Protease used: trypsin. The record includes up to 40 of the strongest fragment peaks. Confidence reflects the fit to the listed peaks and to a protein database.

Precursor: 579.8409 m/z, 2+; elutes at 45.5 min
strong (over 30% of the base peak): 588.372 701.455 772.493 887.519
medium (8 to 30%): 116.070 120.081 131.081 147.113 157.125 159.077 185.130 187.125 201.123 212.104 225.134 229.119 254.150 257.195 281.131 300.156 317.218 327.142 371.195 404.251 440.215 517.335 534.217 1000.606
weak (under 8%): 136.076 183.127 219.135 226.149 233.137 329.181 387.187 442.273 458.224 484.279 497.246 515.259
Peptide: GTLDAIALSGIK
Assignment confidence: 0.99
PTMs: none
Chemical formula: C51H91N13O17
Matched intensity: 76%
Bonds covered: 9 of 11
Observed mass: 1157.667 Da
Order taken from the database: G1-T2, G10-I11
Interpreted peaks: 131.081 [a2], 147.113 [y1], 159.077 [b2], 185.130 [internal AI], 201.123 [internal LS], 229.119 [internal LD], 254.150 [b3-H2O], 300.156 [internal LDA], 317.218 [y3], 329.181 [internal ALSG], 371.195 [internal DAIA], 387.187 [b4], 404.251 [y4], 440.215 [b5-H2O], 458.224 [b5], 517.335 [y5], 588.372 [y6], 701.455 [y7], 772.493 [y8], 887.519 [y9], 1000.606 [y10]